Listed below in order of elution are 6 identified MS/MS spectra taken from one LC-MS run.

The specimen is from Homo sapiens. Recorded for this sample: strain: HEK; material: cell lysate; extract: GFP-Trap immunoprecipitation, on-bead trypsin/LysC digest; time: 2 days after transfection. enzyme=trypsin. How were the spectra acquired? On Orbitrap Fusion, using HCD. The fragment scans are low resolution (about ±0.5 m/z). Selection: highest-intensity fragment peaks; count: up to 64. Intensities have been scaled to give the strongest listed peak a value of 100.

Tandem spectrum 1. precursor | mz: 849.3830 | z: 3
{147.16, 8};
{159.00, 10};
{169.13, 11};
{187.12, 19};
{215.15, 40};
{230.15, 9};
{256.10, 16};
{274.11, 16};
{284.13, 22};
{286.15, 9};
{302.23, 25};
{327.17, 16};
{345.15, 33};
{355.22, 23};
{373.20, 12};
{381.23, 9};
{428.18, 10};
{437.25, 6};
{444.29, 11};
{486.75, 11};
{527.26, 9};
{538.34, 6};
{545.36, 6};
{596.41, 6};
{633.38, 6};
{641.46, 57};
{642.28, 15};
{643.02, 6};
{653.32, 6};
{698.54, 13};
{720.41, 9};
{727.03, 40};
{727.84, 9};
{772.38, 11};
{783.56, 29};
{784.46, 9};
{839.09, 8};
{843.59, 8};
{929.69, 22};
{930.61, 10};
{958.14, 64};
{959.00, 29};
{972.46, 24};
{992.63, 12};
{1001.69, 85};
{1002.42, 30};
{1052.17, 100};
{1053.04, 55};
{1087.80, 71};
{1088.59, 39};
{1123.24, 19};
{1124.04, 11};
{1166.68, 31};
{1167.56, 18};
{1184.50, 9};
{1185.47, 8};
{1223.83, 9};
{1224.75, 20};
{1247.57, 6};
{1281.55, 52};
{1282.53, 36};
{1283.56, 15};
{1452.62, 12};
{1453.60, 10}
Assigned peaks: 147.16 = y1, 187.12 = a2 or b4^2, 215.15 = b2, 274.11 = a3, 284.13 = b3-18, 302.23 = b3, 327.17 = y6^2, 345.15 = b8^2 or a4, 355.22 = b4-18, 373.20 = b4, 381.23 = y3, 444.29 = b5, 486.75 = y8^2, 527.26 = b6-18, 545.36 = b6, 596.41 = y5, 641.46 = y11^2, 653.32 = y6, 698.54 = y12^2, 727.03 = y13^2, 783.56 = y14^2, 839.09 = y15-18^2, 843.59 = parent-18^3, 929.69 = y16^2, 958.14 = y17^2, 972.46 = y8, 992.63 = y18-18^2, 1001.69 = y18^2, 1052.17 = y19^2, 1087.80 = y20^2, 1123.24 = y21^2, 1166.68 = y22^2, 1184.50 = y10, 1185.47 = y10+i, 1247.57 = b13-18, 1281.55 = y11, 1282.53 = y11+i, 1452.62 = y13, 1453.60 = y13+i
Putative peptide: VDSAATSGYEIGNPPDYRGQSCMK
Estimated probability: 0.90

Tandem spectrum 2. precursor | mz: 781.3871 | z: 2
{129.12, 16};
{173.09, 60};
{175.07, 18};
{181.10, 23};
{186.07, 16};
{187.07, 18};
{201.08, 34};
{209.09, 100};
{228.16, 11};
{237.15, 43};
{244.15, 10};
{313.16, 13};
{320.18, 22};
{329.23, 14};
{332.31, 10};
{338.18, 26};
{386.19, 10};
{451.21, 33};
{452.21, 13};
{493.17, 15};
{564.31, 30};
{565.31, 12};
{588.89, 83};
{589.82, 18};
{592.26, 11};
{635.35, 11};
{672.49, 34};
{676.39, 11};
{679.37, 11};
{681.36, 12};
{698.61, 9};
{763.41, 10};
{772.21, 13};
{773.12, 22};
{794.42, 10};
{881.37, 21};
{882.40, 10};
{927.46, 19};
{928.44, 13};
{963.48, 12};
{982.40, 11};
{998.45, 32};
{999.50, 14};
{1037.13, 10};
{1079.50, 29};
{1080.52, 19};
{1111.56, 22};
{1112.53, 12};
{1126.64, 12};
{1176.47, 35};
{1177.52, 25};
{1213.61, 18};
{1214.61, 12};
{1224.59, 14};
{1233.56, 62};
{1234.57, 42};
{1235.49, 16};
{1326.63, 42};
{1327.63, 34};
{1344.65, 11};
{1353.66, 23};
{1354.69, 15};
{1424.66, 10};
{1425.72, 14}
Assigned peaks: 129.12 = y1-18, 181.10 = a2, 209.09 = b2, 320.18 = b3-18, 338.18 = b3, 451.21 = b4, 452.21 = b4+i, 493.17 = y4, 564.31 = b5, 565.31 = b5+i, 592.26 = y5, 635.35 = b6, 772.21 = parent-18^2, 927.46 = y8, 928.44 = y8+i, 998.45 = y9, 999.50 = y9+i, 1111.56 = y10, 1112.53 = y10+i, 1224.59 = y11, 1353.66 = y12, 1354.69 = y12+i, 1424.66 = y13
Putative peptide: HAELIASTFVDQCK
Estimated probability: 0.90

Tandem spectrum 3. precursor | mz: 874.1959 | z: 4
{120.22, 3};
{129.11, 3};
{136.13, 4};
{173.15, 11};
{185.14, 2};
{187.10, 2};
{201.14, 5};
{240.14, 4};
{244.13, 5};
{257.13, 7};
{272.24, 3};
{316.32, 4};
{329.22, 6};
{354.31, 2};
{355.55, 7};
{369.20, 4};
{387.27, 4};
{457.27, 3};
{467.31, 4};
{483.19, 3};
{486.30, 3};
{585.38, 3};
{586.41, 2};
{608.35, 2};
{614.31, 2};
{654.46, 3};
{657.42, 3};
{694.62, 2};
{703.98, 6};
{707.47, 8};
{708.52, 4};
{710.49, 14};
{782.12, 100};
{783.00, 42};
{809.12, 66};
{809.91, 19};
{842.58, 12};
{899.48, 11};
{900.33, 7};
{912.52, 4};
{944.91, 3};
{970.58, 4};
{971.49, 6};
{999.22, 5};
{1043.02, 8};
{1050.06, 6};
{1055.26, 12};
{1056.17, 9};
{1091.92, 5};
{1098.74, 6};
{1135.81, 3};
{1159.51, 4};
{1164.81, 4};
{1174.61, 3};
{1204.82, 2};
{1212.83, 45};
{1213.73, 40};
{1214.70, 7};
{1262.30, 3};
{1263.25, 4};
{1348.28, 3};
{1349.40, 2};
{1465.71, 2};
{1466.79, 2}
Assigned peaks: 129.11 = y1-18, 173.15 = a2, 201.14 = b2, 329.22 = b3, 457.27 = b4, 585.38 = b5, 657.42 = y7, 694.62 = y14^2, 809.12 = y24^3, 899.48 = y27^3, 971.49 = b9, 1055.26 = y21^2, 1174.61 = y12, 1212.83 = y24^2, 1262.30 = y25^2, 1348.28 = y27^2, 1465.71 = b14-17, 1466.79 = b14-17+i
Putative peptide: SLQQQDVTAVPMSPSSHSPEGRPPPLLPGGPVCK
Estimated probability: 0.90

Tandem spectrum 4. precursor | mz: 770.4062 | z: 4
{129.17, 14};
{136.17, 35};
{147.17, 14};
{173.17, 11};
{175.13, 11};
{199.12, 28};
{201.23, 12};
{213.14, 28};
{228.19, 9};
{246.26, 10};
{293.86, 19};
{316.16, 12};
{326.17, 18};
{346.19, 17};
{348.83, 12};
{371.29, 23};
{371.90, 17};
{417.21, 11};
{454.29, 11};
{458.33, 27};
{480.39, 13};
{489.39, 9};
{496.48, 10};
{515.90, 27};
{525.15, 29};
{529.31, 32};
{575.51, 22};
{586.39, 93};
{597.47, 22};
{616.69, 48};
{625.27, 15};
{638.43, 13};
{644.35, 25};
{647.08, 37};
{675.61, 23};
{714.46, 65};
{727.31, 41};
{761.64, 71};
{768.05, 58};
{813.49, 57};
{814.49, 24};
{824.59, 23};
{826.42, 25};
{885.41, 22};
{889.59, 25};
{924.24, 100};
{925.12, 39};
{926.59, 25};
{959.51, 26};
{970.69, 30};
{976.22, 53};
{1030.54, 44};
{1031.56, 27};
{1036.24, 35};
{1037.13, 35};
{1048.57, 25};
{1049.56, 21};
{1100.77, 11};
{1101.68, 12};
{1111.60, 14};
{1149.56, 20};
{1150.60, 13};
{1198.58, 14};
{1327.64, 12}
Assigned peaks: 136.17 = Imm-Y, 175.13 = y1, 458.33 = y4, 480.39 = b10^2, 525.15 = b6 or y9^2, 575.51 = y10^2, 616.69 = y17^3, 638.43 = b7, 675.61 = y12^2, 761.64 = y14^2 or y21^3, 885.41 = y25^3, 924.24 = y17^2, 959.51 = b10, 1030.54 = b11, 1048.57 = y9, 1049.56 = y9+i, 1111.60 = b12-18, 1149.56 = y10, 1150.60 = y10+i, 1327.64 = y25^2
Putative peptide: APGSLVISAYAVCPDITATVTPDLKHPEGR
Estimated probability: 0.90

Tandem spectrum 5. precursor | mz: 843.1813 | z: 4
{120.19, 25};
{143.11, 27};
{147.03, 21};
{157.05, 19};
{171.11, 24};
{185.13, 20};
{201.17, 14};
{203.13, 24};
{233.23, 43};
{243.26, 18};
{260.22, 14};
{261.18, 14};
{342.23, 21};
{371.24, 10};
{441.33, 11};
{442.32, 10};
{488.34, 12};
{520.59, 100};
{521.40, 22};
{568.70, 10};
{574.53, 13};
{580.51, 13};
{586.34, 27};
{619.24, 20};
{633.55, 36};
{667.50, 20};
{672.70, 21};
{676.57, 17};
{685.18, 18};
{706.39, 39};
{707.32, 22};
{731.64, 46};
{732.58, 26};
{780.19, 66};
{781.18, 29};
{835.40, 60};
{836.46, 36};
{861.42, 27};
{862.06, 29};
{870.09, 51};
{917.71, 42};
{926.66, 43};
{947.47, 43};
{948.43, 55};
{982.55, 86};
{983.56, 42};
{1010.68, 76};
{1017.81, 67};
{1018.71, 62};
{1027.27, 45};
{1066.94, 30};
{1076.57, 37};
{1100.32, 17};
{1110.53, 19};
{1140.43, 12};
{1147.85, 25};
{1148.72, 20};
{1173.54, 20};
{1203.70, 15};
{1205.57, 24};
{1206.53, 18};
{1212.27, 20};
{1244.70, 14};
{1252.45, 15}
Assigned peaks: 120.19 = Imm-F, 147.03 = y1, 243.26 = y2-17 or b2-17, 260.22 = y2, 441.33 = b4-18, 580.51 = b15^3, 619.24 = y5, 706.39 = y6, 707.32 = y6+i, 835.40 = y7, 836.46 = y7+i, 870.09 = b15^2, 917.71 = b16-18^2 or b24^3, 926.66 = b16^2, 948.43 = y8, 1076.57 = y9, 1147.85 = b20^2, 1205.57 = y10, 1206.53 = y10+i
Putative peptide: QMAQPFHREDQLGLSLLSLEQLESEETLK
Estimated probability: 0.90

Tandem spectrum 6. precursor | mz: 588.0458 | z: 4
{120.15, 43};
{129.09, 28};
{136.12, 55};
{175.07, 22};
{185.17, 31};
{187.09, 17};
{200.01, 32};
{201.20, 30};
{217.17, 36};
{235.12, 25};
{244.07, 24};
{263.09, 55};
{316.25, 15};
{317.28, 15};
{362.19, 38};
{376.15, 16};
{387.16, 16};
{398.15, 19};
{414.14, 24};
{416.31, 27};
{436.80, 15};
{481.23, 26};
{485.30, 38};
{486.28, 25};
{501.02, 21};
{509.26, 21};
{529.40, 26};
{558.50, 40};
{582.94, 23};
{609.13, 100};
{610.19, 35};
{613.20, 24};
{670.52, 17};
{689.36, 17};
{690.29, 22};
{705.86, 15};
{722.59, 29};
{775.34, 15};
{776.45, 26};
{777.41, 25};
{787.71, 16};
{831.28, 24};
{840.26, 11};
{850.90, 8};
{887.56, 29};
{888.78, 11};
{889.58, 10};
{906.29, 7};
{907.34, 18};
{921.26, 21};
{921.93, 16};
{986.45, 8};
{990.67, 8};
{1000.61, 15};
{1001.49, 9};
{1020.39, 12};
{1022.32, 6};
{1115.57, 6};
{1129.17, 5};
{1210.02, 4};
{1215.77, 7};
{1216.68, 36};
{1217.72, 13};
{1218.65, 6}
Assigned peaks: 120.15 = Imm-F, 136.12 = Imm-Y, 175.07 = y1, 235.12 = a2, 263.09 = b2, 362.19 = b3, 416.31 = y3, 481.23 = a4, 501.02 = y8^2, 509.26 = b4, 529.40 = y4, 558.50 = y9^2, 609.13 = y10^2, 722.59 = y12^2, 775.34 = b6, 887.56 = y7, 906.29 = b7, 921.26 = y15^2, 1000.61 = y8, 1001.49 = y8+i, 1020.39 = b8, 1216.68 = y10, 1217.72 = y10+i
Putative peptide: FDVFYCMNITDIDDKIIKR
Estimated probability: 0.90